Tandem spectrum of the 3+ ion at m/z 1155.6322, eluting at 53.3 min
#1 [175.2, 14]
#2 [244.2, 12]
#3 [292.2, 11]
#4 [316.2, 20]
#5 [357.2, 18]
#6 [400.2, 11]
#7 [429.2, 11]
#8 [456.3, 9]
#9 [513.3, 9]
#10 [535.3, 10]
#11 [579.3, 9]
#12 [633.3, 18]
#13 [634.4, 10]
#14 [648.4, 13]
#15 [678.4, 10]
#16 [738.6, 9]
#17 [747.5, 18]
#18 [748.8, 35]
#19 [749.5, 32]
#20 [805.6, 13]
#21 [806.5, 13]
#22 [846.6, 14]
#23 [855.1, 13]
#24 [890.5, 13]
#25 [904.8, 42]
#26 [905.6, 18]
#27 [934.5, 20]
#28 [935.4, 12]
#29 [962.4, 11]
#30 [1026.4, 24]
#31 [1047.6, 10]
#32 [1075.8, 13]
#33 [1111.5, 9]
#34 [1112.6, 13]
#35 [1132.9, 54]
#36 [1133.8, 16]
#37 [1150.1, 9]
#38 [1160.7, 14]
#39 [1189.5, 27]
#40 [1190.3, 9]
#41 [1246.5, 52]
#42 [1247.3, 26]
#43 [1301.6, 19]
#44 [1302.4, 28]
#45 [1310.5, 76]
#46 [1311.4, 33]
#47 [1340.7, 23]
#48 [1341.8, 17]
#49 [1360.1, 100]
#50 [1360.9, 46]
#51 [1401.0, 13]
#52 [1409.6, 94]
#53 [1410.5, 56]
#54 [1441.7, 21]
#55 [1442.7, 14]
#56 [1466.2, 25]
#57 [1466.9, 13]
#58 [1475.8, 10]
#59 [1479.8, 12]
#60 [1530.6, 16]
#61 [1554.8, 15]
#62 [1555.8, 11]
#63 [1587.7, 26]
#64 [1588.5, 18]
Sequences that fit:
1. YKNEIVVQNINVQDVVIPASESRPEQIVQR: very strong
Elemental formula: C151H250N44O49
Monoisotopic mass: 3463.8423 Da
Mass error: +9.4 ppm
Matched intensity: 52%
Backbone bonds with an ion: 19 of 29
Order not shown by the fragments: Y1-K2, P18-S22, R23-Q26, I27-Q29
Fragment matches: 175.2 is y1; 292.2 is b2; 513.3 is y8++; 535.3 is b4; 648.4 is b5; 747.5 is b6; 748.8 is y13++; 805.6 is y14++; 855.1 is y15++; 904.8 is y16++; 962.4 is y17++; 1026.4 is y18++; 1075.8 is y19++; 1112.6 is y9 or b20++; 1132.9 is y20++; 1189.5 is y21++; 1246.5 is y22++; 1310.5 is y23++; 1360.1 is y24++; 1409.6 is y25++; 1466.2 is y26++; 1475.8 is b26++; 1479.8 is y13-NH3; 1530.6 is y27++; 1587.7 is y28++

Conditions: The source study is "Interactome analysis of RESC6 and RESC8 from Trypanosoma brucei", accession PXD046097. Material from Trypanosoma brucei was analysed. Biotin labelling (100 µM, 20 min), mitochondrial isolation, streptavidin bead pulldown, SDS-aided on-bead precipitation and trypsin digestion; nano-LC on a 65 cm CSH C18 column, Orbitrap Fusion Lumos, DDA with HCD and ion trap MS2. Protein digestion was performed with trypsin. Mass spectrometer: Orbitrap Fusion Lumos. Fragmentation method: HCD. The fragment scans are low resolution (about ±0.5 m/z).